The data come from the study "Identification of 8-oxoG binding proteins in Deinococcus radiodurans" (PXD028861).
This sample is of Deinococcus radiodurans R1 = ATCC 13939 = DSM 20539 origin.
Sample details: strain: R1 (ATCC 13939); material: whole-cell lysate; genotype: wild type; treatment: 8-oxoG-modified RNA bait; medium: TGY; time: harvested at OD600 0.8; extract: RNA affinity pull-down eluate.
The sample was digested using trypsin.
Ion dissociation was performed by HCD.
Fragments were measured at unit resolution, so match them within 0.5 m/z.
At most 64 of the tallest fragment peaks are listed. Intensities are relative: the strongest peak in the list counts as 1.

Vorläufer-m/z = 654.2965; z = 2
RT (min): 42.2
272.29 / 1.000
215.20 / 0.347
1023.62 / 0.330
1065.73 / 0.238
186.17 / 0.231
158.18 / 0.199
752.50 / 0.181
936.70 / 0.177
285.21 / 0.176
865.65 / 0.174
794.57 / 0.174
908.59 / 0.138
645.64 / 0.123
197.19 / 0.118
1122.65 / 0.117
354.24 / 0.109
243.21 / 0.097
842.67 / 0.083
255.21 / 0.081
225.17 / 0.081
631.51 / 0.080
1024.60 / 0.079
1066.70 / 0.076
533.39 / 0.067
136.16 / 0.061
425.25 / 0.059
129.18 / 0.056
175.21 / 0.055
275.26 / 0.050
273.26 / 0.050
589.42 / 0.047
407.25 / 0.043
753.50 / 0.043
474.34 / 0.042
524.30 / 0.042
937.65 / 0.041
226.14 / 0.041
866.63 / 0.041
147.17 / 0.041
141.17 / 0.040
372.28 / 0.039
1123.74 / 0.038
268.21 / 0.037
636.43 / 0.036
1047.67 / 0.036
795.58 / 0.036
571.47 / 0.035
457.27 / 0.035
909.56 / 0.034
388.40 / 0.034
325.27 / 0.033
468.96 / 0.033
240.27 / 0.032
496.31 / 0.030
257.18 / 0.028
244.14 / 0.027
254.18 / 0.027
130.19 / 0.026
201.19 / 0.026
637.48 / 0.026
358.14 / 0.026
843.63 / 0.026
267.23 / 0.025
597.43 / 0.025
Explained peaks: {"y1": 175.21, "y2": 272.29, "y4": 474.34, "y5": 589.42, "y6": 752.50, "y8": 908.59, "y9": 1023.62, "y10": 1122.65, "y11++": 597.43, "b2": 186.17, "b3": 285.21, "y2-NH3": 255.21, "y5-H2O": 571.47, "b3-H2O": 267.23, "b3-NH3": 268.21, "a4": 372.28, "a2 or y1-NH3": 158.18, "precursor-H2O++": 645.64, "immonium Y": 136.16, "y6 isotope": 753.50, "y8 isotope": 909.56, "y9 isotope": 1024.60, "y10 isotope": 1123.74}
Candidate: NAVDGVYDSDPR
Estimated probability: 99%
Other possibilities: none found
Molecular formula: C54H82N16O22
Calculated monoisotopic mass: 1306.5790 Da
Precursor mass error: -0.4 ppm
Explained intensity: 52%
Residues the ladder does not order: G5-V6, S9-D10